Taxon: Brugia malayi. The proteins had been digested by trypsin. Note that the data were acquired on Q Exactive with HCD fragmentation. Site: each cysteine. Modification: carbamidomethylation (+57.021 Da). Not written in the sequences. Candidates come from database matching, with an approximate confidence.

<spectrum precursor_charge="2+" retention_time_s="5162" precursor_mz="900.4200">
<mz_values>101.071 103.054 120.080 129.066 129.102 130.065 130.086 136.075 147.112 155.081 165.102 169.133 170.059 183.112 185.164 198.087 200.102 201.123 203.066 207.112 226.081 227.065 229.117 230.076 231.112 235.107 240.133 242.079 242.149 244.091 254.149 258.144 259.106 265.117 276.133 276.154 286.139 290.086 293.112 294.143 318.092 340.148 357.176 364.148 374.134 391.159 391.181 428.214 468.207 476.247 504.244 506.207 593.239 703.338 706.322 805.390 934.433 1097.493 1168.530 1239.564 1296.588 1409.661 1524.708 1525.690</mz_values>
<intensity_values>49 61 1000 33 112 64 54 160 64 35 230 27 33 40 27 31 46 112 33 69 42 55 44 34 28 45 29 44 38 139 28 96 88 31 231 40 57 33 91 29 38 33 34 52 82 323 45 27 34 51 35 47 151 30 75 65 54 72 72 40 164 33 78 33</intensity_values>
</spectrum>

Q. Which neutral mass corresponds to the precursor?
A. The value is 1798.825 Da, the product of (m/z − 1.00728) and 2.

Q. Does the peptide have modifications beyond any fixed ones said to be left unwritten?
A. The answer is no.

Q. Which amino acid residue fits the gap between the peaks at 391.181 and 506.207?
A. A difference of 115.026 is observed; it matches aspartate (D), residue mass 115.027.

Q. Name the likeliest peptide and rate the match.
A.
* FQDIGAAYEVLSDDEK 0.99

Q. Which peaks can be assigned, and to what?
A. 101.071 imm Q, 120.080 imm F, 129.066 internal GA, 129.102 y1-H2O, 130.086 y1-NH3, 136.075 imm Y, 147.112 y1, 183.112 internal LS-H2O, 200.102 internal GAA, 201.123 internal LS, 203.066 internal SD, 207.112 internal AY-CO, 229.117 internal DI, 235.107 internal AY, 242.149 internal IGA, 244.091 internal QD, 258.144 y2-H2O, 259.106 b2-NH3, 265.117 internal YE-CO, 276.133 b2, 276.154 y2, 286.139 internal DIG, 293.112 internal YE, 318.092 internal SDD, 357.176 internal QDI, 364.148 internal AYE, 374.134 b3-NH3, 391.159 b3, 391.181 y3, 476.247 a4, 504.244 b4, 506.207 y4, 593.239 y5, 703.338 b7, 706.322 y6, 805.390 y7, 934.433 y8, 1097.493 y9, 1168.530 y10, 1239.564 y11, 1296.588 y12, 1409.661 b13

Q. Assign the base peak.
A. The peak at m/z 120.080 belongs to imm F, i.e. the immonium ion of phenylalanine.

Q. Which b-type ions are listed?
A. b2, b3, b4, b7 and b13.

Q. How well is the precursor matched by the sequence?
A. The computed m/z is 900.4203; the error is therefore -0.4 ppm.